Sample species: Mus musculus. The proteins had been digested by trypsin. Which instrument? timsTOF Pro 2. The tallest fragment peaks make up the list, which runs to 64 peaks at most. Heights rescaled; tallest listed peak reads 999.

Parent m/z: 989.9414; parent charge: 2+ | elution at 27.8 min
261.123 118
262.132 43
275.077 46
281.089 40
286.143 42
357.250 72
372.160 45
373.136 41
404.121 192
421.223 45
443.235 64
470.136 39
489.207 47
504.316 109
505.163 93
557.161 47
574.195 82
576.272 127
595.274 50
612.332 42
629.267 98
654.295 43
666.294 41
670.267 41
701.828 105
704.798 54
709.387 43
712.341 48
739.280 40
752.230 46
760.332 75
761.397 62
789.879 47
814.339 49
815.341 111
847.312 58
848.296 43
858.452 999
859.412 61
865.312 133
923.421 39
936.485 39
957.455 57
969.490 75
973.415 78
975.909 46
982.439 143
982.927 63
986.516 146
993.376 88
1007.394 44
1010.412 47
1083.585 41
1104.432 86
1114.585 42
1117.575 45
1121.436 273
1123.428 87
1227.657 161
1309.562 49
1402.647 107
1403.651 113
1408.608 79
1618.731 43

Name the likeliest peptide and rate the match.
NC(+57.02)ETSC(+57.02)LQQPPC(+57.02)FPLK [0.99]

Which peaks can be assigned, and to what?
858.452 -> y7, 1121.436 -> b9, 404.121 -> b3, 1227.657 -> y10, 986.516 -> y8, 865.312 -> b7, 504.316 -> y4, 505.163 -> b4, 993.376 -> b8, 574.195 -> b5-H2O, 969.490 -> y8-NH3, 357.250 -> y3, 761.397 -> y6, 847.312 -> b7-H2O, 489.207 -> internal-SC(+57.02)LQ, 752.230 -> b6, 275.077 -> b2, 848.296 -> b7-NH3, 1114.585 -> y9

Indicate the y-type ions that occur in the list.
y3, y4, y6, y7, y8, y9 and y10.

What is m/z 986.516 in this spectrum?
You are looking at y8 at m/z 986.516, which corresponds to the last 8 residues (QPPCFPLK), charge 1+.

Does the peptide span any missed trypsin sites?
No missed cleavages.